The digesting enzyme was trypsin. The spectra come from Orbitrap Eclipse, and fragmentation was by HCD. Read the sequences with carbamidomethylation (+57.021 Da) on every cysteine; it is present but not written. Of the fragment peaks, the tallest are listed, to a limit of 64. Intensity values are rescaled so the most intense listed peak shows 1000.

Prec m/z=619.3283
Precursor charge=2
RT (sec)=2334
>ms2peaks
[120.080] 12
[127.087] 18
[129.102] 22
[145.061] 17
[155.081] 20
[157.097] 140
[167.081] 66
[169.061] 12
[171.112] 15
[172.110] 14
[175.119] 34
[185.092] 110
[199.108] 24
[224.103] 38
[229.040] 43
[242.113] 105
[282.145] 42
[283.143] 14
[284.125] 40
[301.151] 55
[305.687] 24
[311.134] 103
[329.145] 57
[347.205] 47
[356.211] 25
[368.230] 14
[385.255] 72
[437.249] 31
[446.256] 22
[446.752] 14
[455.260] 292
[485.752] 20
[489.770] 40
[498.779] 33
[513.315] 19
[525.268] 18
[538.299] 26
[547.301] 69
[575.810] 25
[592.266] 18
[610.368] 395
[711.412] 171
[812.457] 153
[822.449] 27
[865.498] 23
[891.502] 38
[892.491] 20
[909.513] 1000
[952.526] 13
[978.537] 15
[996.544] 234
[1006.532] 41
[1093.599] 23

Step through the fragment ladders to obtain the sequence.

A neutral mass of 1236.642 Da follows from the precursor at m/z 619.3283 with charge 2+.

Start at 19.018 (water plus a proton) and follow the y series from the C-terminus:
y1 175.119: +156.101 = R
y3 385.255: +210.136 = a mass that would fit L/I + P
y4 513.315: +128.060 = Q
y5 610.368: +97.053 = P
y6 711.412: +101.044 = T
y7 812.457: +101.045 = T
y8 909.513: +97.056 = P
y9 996.544: +87.031 = S
y10 1093.599: +97.055 = P
MH+ exceeds the last y ion by 144.05, corresponding to a mass that would fit G + S

b series, read from the N-terminus, beginning at a proton (1.007):
b2 145.061: +144.054 = a mass that would fit G + S
b3 242.113: +97.052 = P
b4 329.145: +87.032 = S

That gives {144.054}PSPTTPQ{210.136}R; these steps do not settle the rest.

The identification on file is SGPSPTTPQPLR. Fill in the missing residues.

The gap of 144.054 is SG, calculated 144.053.
The gap of 210.136 is PL, calculated 210.137.
Peptide mass: 1236.646 Da (calculated).

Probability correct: 0.99
Ions assigned: GP-CO internal (127.087) | b2 (145.061) | GP internal (155.081) | PS-CO internal (157.097) | PS-H2O internal (167.081) | PT-CO internal (171.112) | y1 (175.119) | PS internal (185.092) | PT internal (199.108) | b3-H2O (224.103) | b3 (242.113) | PSP internal (282.145) | a4 (301.151) | b4-H2O (311.134) | b4 (329.145) | y6-H2O 2+ (347.205) | y6 2+ (356.211) | y3-NH3 (368.230) | y3 (385.255) | y8-H2O 2+ (446.256) | y8-NH3 2+ (446.752) | y8 2+ (455.260) | y9-H2O 2+ (489.770) | y9 2+ (498.779) | y4 (513.315) | PTTPQ internal (525.268) | y10-H2O 2+ (538.299) | y10 2+ (547.301) | y11 2+ (575.810) | y5 (610.368) | y6 (711.412) | y7 (812.457) | y8-H2O (891.502) | y8-NH3 (892.491) | y8 (909.513) | y9-H2O (978.537) | y9 (996.544) | y10 (1093.599)